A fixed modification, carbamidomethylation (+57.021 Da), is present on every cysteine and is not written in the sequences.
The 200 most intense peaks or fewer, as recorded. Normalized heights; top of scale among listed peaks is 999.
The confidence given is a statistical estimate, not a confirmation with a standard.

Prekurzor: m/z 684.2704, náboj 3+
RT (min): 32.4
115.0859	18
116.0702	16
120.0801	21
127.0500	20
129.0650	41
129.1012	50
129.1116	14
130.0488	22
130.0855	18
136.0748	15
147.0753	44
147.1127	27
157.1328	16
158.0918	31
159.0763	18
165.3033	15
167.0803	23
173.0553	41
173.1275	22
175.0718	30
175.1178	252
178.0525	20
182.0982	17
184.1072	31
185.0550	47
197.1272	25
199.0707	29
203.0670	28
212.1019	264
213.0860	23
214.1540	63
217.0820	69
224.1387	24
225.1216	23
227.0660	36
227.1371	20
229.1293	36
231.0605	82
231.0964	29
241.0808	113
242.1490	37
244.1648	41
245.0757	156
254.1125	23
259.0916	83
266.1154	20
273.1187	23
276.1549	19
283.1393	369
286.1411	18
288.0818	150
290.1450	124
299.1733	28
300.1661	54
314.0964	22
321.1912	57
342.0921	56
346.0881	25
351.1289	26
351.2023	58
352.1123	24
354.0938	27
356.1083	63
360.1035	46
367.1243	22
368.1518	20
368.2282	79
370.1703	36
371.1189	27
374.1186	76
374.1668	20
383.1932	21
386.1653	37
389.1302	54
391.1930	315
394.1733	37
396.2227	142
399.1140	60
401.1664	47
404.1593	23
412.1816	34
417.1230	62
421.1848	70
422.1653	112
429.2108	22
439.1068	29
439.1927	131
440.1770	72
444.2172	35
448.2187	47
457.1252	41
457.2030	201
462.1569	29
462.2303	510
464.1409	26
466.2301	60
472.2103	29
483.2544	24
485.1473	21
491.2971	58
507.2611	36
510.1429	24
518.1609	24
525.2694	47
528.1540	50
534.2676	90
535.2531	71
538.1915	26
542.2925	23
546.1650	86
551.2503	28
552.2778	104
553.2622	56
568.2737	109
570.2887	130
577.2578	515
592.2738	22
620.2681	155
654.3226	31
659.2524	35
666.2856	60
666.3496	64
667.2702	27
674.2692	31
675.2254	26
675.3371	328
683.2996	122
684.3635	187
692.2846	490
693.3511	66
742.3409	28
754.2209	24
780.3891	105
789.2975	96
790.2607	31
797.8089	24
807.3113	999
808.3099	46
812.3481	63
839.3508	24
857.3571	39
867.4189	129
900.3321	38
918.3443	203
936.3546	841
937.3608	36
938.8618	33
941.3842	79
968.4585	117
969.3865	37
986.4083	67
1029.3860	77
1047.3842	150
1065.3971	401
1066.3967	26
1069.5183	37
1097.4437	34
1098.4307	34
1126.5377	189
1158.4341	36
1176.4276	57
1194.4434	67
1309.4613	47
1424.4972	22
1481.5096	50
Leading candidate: SSPNALGDDEEEDDDATDR
Estimated confidence: near certain, 99%
PTMs: none | Mass error: +0.5 ppm | Share of listed intensity explained: 67% | Bond coverage: 16 of 18 | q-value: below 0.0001 | Protein match: Plastid division protein PDV2 (KIW84_075564, A0A9D4VVP6) | Protein positions: 30-48 | Species: Pisum sativum | Observed mass: 2049.789 Da
Labelled peaks:
807.3113: y7
936.3546: y8
577.2578: y5
462.2303: y4
692.2846: y6
1065.3971: y9
283.1393: internal PNA
391.1930: y3
212.1019: internal PN
175.1178: y1
918.3443: y8-H2O
457.2030: b5
245.0757: internal DE
1047.3842: y9-H2O
288.0818: internal GDD
396.2227: internal PNAL
439.1927: b5-H2O
570.2887: b6
290.1450: y2
241.0808: internal EE-H2O
568.2737: internal PNALGD
552.2778: b6-H2O
789.2975: y7-H2O
259.0916: internal EE
231.0605: internal DD
374.1186: internal DEE
440.1770: b5-NH3
217.0820: internal TD
986.4083: b10
1194.4434: y10
356.1083: internal DEE-H2O
417.1230: internal GDDE
1176.4276: y10-H2O
553.2622: b6-NH3
342.0921: internal DDE-H2O
1481.5096: y13
1309.4613: y11
401.1664: internal LGDD
808.3099: y7 iso1
360.1035: internal DDE
147.0753: a2
173.0553: internal GD
857.3571: b9
969.3865: b10-NH3
242.1490: internal ALG
386.1653: b4
370.1703: internal SPNA
937.3608: y8 iso1
227.0660: internal DE-H2O
444.2172: y4-H2O
1098.4307: b11-NH3
1097.4437: b11-H2O
938.8618: y17²⁺
158.0918: y1-NH3
184.1072: internal PN-CO
674.2692: y6-H2O
175.0718: b2
231.0964: internal EE-CO
199.0707: internal TD-H2O
299.1733: internal NAL
742.3409: b8
203.0670: internal DD-CO
1066.3967: y9 iso1
346.0881: internal DDD
797.8089: y14²⁺
839.3508: b9-H2O
273.1187: y2-NH3
542.2925: a6
254.1125: b3-H2O
404.1593: y7²⁺
1424.4972: y12
429.2108: a5
374.1668: y3-NH3
368.1518: b4-H2O
286.1411: internal LGD

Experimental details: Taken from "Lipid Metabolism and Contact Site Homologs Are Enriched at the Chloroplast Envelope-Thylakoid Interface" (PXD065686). Source organism: Lathyrus oleraceus. Sample details: material: chloroplast membrane fraction; extract: sucrose gradient membrane fraction, in-gel tryptic digest. Peptides were generated by digestion with trypsin. The measurements were made on Orbitrap Eclipse.